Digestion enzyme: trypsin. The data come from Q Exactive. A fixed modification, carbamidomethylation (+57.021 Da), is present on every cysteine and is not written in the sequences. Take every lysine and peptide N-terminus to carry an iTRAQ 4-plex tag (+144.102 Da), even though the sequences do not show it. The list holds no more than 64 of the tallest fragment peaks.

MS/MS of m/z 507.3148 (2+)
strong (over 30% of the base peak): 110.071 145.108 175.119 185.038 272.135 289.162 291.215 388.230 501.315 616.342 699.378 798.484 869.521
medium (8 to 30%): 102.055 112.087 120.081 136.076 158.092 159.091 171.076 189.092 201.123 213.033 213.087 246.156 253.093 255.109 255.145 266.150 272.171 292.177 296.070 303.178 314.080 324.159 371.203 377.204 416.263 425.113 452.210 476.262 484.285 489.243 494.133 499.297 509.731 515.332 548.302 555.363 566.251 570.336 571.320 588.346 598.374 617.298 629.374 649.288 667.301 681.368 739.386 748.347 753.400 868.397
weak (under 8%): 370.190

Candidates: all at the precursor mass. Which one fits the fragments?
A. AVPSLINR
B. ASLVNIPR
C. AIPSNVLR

(B)

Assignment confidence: near certain
Identified fragments:
ion	m/z
immonium R-NH3	112.087
cleaved tag	145.108
y1-NH3+	158.092
y1+	175.119
y2-NH3+	255.145
y2+	272.171
b2+	303.178
b3+	416.263
y4+	499.297
b4+	515.332
y5+	598.374
b5+	629.374
y7+	798.484